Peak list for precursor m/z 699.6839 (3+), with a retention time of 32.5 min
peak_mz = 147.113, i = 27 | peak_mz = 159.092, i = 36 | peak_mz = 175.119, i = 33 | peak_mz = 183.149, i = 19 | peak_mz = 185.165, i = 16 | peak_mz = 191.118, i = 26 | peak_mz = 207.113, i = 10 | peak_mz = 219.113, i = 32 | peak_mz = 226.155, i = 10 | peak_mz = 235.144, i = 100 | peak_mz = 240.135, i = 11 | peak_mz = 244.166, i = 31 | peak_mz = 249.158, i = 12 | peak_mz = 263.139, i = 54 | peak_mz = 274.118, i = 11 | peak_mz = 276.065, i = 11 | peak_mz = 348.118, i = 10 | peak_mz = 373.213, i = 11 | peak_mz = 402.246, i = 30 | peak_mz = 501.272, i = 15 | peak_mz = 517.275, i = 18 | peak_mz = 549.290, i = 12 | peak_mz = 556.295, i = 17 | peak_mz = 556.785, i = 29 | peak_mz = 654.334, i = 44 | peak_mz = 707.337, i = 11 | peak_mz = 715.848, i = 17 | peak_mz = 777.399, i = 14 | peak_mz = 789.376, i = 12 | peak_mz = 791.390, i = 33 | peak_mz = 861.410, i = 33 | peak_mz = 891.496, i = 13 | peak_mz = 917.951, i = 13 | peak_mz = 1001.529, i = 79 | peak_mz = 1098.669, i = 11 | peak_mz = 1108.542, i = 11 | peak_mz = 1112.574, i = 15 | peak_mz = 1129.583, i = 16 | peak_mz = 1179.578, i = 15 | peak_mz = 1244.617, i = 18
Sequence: VYIGSFWDQPLHHDINR
Chance of being right: 99%
Modified residues: none | Molecular formula: C97H137N27O26 | Precursor mass error: +3.4 ppm | Intensity explained: 65% | Bond coverage: 12 of 16 | From protein: Dynamin family protein (M513_10389, A0A085LUW3) | Location: 252-268 | Stretches of unproven order: V1-Y2, G4-S5, P10-L11, I15-N16
Assigned peaks: 175.119 -> y1 +R; 402.246 -> y3 +IN; 517.275 -> y4 +D; 654.334 -> y5 +H; 791.390 -> y6 +H; 1001.529 -> y8 +PL; 501.272 -> y8²⁺; 1129.583 -> y9 +Q; 1244.617 -> y10 +D; 715.848 -> y11²⁺ +W; 789.376 -> y12²⁺ +F; 861.410 -> y14²⁺ +GS; 917.951 -> y15²⁺ +I; 263.139 -> b2 +VY; 556.295 -> y9-H2O²⁺; 556.785 -> y9-NH3²⁺; 707.337 -> y11-NH3²⁺; 235.144 -> a2; 159.092 -> Imm-W

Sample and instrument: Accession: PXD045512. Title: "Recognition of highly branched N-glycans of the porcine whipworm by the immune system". The sample is from Trichuris suis. Enzyme used for proteolysis: trypsin. Instrument for these spectra: Q Exactive.